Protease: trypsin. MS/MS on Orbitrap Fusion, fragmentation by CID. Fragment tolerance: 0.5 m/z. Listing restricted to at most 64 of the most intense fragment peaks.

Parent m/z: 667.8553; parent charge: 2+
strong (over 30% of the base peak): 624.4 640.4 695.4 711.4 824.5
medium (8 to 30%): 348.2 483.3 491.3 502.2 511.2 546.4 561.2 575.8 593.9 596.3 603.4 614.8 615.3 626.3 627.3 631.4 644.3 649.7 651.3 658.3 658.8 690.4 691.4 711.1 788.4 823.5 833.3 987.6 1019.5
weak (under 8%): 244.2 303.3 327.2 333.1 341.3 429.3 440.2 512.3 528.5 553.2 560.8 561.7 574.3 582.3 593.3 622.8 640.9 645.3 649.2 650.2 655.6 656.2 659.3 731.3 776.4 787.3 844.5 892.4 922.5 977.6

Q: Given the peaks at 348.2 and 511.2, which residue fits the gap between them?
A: Difference 163.0, in line with tyrosine (Y) (residue mass 163.1).

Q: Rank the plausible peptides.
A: LAYYIAPGGANPK
ID confidence: 0.99

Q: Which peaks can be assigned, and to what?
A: 244.2 is y2; 348.2 is b3; 429.3 is y4; 483.3 is a4; 511.2 is b4; 512.3 is b4 isotope; 575.8 is y11++; 596.3 is a5; 624.4 is b5; 640.4 is y7; 658.8 is parent-H2O++; 695.4 is b6; 711.4 is y8; 824.5 is y9; 977.6 is b10; 987.6 is y10

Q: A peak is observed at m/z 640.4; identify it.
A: mz=640.4; ion=y7; description=the last 7 residues (PGGANPK), charge 1+

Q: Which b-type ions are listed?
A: b3, b4, b5, b6 and b10.

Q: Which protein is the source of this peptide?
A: Uncharacterized protein (AB1Y20_014294, A0AB34IFV0), residues 1190 to 1202.